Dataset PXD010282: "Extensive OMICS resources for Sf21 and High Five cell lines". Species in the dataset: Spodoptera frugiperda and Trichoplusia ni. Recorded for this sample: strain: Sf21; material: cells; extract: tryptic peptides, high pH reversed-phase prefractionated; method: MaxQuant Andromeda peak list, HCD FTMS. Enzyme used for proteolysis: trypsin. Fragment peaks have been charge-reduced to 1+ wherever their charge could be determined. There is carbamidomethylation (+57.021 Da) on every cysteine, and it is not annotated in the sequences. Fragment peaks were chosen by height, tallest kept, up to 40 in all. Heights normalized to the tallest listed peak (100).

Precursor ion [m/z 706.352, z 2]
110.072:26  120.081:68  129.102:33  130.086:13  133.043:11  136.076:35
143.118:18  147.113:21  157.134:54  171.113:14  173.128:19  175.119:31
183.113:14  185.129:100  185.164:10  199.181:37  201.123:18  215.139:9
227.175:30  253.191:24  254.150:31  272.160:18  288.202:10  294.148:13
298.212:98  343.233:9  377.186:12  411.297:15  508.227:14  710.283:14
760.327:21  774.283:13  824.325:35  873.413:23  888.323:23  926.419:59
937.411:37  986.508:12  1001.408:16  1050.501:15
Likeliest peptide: ALLLLNSDM(+15.99)MM(+15.99)K
ID confidence: more likely than not, 65%
Competing matches: ALLLLNSDMM(+15.99)M(+15.99)K, less likely, 30%; ALLLLNSDM(+15.99)M(+15.99)MK, less likely, 5%
Observed mass: 1410.689 Da
Explained peaks under the best match:
y1-H2O+ 129.102
y1-NH3+ 130.086
y1+ 147.113
a2+ 157.134
b2+ 185.129
y2+ 294.148
b3+ 298.212
b4+ 411.297
y4-CH4SO+ 508.227
y6-CH4SO+ 710.283
y6+ 774.283
y7-CH4SO+ 824.325
y7+ 888.323
y8-CH4SO+ 937.411
y8+ 1001.408
y9-CH4SO+ 1050.501